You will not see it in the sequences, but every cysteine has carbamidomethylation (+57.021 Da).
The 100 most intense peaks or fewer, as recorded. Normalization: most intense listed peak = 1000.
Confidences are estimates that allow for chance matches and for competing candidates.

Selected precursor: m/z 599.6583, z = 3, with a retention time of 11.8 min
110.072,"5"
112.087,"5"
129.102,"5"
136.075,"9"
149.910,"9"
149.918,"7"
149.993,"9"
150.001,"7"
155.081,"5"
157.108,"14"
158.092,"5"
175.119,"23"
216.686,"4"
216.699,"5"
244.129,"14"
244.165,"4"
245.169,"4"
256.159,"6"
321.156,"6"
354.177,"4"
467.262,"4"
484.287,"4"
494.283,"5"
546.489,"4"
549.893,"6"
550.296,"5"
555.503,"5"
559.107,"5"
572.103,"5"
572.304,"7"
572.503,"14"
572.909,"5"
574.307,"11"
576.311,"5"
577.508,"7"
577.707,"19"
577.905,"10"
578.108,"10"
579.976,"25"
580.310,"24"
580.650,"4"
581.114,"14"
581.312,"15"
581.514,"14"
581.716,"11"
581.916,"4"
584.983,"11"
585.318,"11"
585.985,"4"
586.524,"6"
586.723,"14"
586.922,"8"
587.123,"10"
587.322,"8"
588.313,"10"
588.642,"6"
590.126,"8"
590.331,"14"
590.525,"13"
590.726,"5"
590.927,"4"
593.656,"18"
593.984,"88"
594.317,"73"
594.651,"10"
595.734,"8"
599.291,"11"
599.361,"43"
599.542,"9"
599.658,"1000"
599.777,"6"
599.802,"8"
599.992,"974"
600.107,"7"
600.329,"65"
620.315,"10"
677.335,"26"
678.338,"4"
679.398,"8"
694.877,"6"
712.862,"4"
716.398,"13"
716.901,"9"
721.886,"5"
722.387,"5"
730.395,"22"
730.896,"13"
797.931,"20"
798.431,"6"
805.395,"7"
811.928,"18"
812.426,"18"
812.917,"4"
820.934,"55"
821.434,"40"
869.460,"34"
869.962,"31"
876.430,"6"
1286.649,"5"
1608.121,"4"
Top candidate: RPTRPAK[+114.0429]AQGPGGAYR (confident)
Chemical formula: C76H125N29O22; Mass error: -1.3 ppm; Matched intensity: 79%; Cleavages seen: 11 of 15; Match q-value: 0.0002; Protein's organism: Phaffia rhodozyma; Residues the ladder does not order: P2-T3, P5-A6, P11-G13
Explained peaks: 112.087 = imm(R-NH3), 136.075 = imm(Y), 157.108 = y1-H2O, 158.092 = y1-NH3, 175.119 = y1, 256.159 = b4²⁺, 321.156 = y2-NH3, 354.177 = int. AQGP, 494.283 = b4-NH3, 593.656 = precursor-H2O³⁺, 593.984 = precursor-NH3³⁺, 594.317 = precursor-NH3³⁺+i, 594.651 = precursor-NH3³⁺+2i, 599.658 = precursor³⁺, 599.992 = precursor³⁺+i, 600.329 = precursor³⁺+2i, 620.315 = y6, 677.335 = y7, 678.338 = y7+i, 679.398 = b6, 694.877 = b13²⁺, 721.886 = y13²⁺, 722.387 = y13²⁺+i, 730.395 = b14²⁺, 730.896 = b14²⁺+i, 805.395 = y8, 811.928 = b15²⁺, 812.426 = b15²⁺+i, 820.934 = y15²⁺, 821.434 = y15²⁺+i, 876.430 = y9, 1286.649 = y12

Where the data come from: Source organism: Phaffia rhodozyma. Recorded for this sample: strain: CBS 6938; material: cells; time: 12 h culture; extract: K-ε-GG ubiquitin remnant peptide enrichment. The protease used was trypsin. Measured on Q Exactive HF-X (HCD).